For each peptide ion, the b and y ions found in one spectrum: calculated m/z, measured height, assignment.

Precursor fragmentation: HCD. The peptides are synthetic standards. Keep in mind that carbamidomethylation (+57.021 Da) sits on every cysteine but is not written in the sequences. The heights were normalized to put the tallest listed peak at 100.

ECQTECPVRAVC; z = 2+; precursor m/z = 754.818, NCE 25
179.0485	77	y1
278.1169	27	y2
290.0805	27	b2
349.1540	12	y3
418.1391	12	b3
431.2071	1	y7++
505.2551	51	y4
519.1868	13	b4
580.7448	8	b9++
604.3235	3	y5
610.2816	10	y10++
616.2634	62	b10++
648.2294	16	b5
665.7975	36	b11++
690.2969	7	y11++
701.3763	100	y6
808.2600	13	b6
861.4070	85	y7
990.4495	34	y8
1004.3812	10	b8
1091.4972	49	y9
1160.4823	13	b9
1219.5558	22	y10
1231.5194	16	b10
1330.5879	32	b11

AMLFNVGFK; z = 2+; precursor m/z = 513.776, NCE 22
147.1128	2	y1
203.0849	63	b2
294.1812	2	y2
316.1689	16	b3
351.2027	5	y3
356.1949	1	y6++
412.7369	35	y7++
450.2711	3	y4
463.2374	1	b4
478.2571	12	y8++
564.3140	14	y5
577.2803	1	b5
676.3487	1	b6
711.3824	56	y6
733.3702	1	b7
824.4665	100	y7
880.4386	1	b8
955.5070	2	y8

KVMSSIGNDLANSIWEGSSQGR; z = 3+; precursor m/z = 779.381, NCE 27
175.1190	3	y1
228.1707	2	b2
232.1404	7	y2
359.2112	4	b3
360.1990	5	y3
446.2432	3	b4
447.2310	8	y4
453.7068	13	y8++
466.7289	5	b9++
510.2489	2	y9++
523.2710	3	b10++
533.2752	3	b5
534.2631	11	y5
558.7896	3	b11++
591.2845	67	y6
615.8110	3	b12++
646.3593	9	b6
659.3270	20	b13++
703.3807	2	b7
715.8690	1	b14++
720.3271	47	y7
808.9087	5	b15++
817.4236	2	b8
873.4300	2	b16++
902.4346	1	y17++
906.4064	100	y8
932.4506	13	b9
1019.4905	11	y9
1045.5347	8	b10
1106.5225	6	y10
1116.5718	10	b11
1220.5654	7	y11
1230.6147	3	b12
1291.6025	3	y12
1317.6467	6	b13
1430.7308	9	b14

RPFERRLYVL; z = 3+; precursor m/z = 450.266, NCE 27
132.1019	69	y1
231.1703	9	y2
401.2296	5	b3
410.2636	93	y6++
421.7408	8	b6++
530.2722	45	b4
548.3191	7	y8++
559.8145	7	b8++
596.8455	100	y9++
609.3488	16	b9++

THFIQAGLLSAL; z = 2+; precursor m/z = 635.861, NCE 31
132.1019	21	y1
203.1390	25	y2
239.1139	12	b2
290.1711	12	y3
349.6847	5	b6++
378.1954	20	b7++
386.1823	20	b3
403.2551	4	y4
434.7374	15	b8++
491.2794	4	b9++
499.2664	15	b4
534.7955	7	b10++
627.3250	17	b5
698.3621	19	b6
755.3835	85	b7
868.4676	100	b8
981.5516	20	b9
1068.5836	9	b10
1139.6207	3	b11

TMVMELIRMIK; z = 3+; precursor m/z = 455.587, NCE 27
147.1128	25	y1
233.0954	21	b2
451.7782	10	y7++
517.2985	34	y8++
566.8327	100	y9++
632.3529	20	y10++
773.5066	14	y6
902.5492	13	y7
1033.5897	12	y8

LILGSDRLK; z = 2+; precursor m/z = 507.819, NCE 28
147.1128	2	y1
227.1754	49	b2
260.1969	1	y2
309.6821	1	y5++
338.1928	2	y6++
340.2595	3	b3
378.2242	1	b7++
394.7349	48	y7++
397.2809	1	b4
416.2980	5	y3
451.2769	13	y8++
484.3130	1	b5
531.3250	2	y4
599.3399	1	b6
618.3569	7	y5
675.3784	48	y6
755.4410	1	b7
788.4625	100	y7
868.5251	1	b8
901.5466	4	y8

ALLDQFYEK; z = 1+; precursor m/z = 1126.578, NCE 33
147.1128	22	y1
185.1284	49	b2
276.1554	28	y2
298.2125	35	b3
413.2395	46	b4
439.2187	89	y3
541.2980	40	b5
586.2871	100	y4
688.3665	48	b6
714.3457	53	y5
829.3727	47	y6
851.4298	11	b7
942.4567	28	y7
980.4724	6	b8
1055.5408	5	y8